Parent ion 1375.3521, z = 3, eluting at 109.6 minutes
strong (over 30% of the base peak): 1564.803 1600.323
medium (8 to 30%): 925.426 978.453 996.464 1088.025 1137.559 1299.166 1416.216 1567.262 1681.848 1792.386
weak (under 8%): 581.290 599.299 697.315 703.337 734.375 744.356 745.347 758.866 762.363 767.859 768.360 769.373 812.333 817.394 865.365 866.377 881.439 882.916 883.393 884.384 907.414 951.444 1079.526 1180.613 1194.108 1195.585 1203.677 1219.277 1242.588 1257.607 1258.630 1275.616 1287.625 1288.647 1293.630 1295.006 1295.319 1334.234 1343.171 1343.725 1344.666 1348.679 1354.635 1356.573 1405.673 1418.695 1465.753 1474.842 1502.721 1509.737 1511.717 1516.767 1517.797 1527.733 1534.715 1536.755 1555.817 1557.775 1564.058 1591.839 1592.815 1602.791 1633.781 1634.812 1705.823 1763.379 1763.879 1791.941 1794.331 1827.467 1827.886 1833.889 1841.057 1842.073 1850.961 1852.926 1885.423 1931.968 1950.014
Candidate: EILDAGYYAPTVSFPLIVPEALMVEPTETESKETLDR, probability 90%
Molecular formula: C186H291N41O62S
Calculated monoisotopic mass: 4123.0599 Da
Intensity explained: 76%
Cleavages seen: 14 of 36
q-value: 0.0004
Precursor neutral mass: 4123.034 Da
Annotated peaks: 1405.67 y12, 703.34 y12++, 1534.72 y13, 767.86 y13++, 1633.78 y14, 817.39 y14++, 882.92 y15++, 1088.03 y19++, 1137.56 y20++, 1194.11 y21++, 1299.17 y23++, 1416.22 y25++, 1465.75 y26++, 1564.80 y28++, 1600.32 y29++, 1681.85 y30++, 1763.38 y31++, 599.30 b6, 762.36 b7, 925.43 b8, 996.46 b9, 1293.63 b12, 1527.73 b14, 1850.96 b17, 1950.01 b18, 758.87 y13-H2O++, 581.29 b6-H2O, 744.36 b7-H2O, 907.41 b8-H2O, 978.45 b9-H2O, 1275.62 b12-H2O, 768.36 y13++ iso1, 1763.88 y31++ iso1

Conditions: Protein cleavage by trypsin. Setup: LTQ Orbitrap Velos, CID.